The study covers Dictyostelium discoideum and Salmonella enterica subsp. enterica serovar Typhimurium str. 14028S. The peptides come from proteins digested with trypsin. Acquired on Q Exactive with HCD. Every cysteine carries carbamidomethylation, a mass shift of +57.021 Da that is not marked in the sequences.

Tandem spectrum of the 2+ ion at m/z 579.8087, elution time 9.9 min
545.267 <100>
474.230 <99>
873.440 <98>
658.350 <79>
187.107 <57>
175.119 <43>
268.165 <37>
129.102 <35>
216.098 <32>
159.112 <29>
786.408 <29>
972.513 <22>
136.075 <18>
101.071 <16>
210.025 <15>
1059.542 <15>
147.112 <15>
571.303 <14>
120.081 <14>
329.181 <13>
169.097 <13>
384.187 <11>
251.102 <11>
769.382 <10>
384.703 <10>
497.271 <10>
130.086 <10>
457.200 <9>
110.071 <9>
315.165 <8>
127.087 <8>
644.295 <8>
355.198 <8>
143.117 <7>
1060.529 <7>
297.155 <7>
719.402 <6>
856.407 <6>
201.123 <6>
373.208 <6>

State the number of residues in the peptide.
11 amino acid residues.

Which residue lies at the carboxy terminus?
The residue is arginine (R).

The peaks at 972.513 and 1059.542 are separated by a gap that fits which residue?
The residue mass of serine (S) is 87.032, which matches the gap of 87.029.

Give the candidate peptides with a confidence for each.
VSVSQLAPSDR 99%

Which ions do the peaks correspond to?
101.071 [Imm-Q]; 159.112 [a2]; 169.097 [b2-18]; 175.119 [y1]; 187.107 [b2]; 216.098 [SQ internal]; 268.165 [b3-18]; 297.155 [VSQ-18 internal]; 315.165 [VSQ internal]; 329.181 [SQL internal]; 355.198 [b4-18]; 373.208 [b4]; 384.703 [y7-18^2]; 457.200 [y4-17]; 474.230 [y4]; 545.267 [y5]; 658.350 [y6]; 769.382 [y7-17]; 786.408 [y7]; 856.407 [y8-17]; 873.440 [y8]; 972.513 [y9]; 1059.542 [y10]

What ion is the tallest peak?
At m/z 545.267 the ion is y5, which denotes the last 5 residues (APSDR), charge 1+.

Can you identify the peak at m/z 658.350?
The peak at m/z 658.350 comes from y6, that is, the last 6 residues (LAPSDR), charge 1+.

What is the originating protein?
PH domain-containing protein DDB_G0274775 (DDB_G0274775, Q86IV4, Dictyostelium discoideum), residues 8 to 18.

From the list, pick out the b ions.
b2 and b4.